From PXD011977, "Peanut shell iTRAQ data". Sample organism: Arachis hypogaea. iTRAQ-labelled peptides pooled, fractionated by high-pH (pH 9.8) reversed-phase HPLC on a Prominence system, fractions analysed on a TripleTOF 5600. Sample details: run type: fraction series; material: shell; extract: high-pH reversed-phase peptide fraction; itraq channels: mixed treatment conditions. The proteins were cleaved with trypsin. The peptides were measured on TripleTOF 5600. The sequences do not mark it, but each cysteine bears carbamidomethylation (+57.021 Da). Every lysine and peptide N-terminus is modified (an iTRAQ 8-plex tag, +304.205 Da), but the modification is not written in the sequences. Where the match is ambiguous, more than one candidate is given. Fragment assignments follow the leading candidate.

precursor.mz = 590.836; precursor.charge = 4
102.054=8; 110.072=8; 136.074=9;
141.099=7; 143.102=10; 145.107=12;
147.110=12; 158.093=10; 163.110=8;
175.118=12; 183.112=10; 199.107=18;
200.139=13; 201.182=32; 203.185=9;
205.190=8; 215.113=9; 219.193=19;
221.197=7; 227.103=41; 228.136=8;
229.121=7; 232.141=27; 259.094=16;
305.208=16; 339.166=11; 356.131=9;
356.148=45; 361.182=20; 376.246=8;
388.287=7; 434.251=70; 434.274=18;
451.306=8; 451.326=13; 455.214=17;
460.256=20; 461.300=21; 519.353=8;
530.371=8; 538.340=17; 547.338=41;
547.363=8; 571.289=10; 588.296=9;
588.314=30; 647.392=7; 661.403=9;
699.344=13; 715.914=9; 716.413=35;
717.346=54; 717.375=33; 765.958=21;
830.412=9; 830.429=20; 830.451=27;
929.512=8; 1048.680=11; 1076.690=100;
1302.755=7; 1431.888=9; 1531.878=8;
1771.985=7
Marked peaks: immonium E at 102.054, y(1)-NH3 at 158.093, y(1) at 175.118, internal-PE-CO at 199.107, internal-QV-CO at 200.139, y(2)-NH3 at 215.113, internal-PE at 227.103, internal-QV at 228.136, y(2) at 232.141, internal-EE at 259.094, y(3) at 361.182, b(1) at 434.251, internal-PEEV at 455.214, y(4) at 460.256, a(2) at 519.353, b(2) at 547.338, y(5)-NH3 at 571.289, y(5) at 588.314, y(6)-H2O at 699.344, b(7)²⁺ at 716.413, y(6) at 717.346, b(8)²⁺ at 765.958, y(7) at 830.429, y(8) at 929.512, b(4) at 1076.690
Potential peptides:
1. ELPKPEEVIEQVEGR, probability 99%
PTMs: only the fixed ones; Molecular formula: C90[13C]14H174N26[15N]2O33; Calculated mass: 2359.3208 Da; Cleavages seen: 11 of 14; Protein match: La protein (Ahy_B10g104983, A0A444X700); Protein's organism: Arachis hypogaea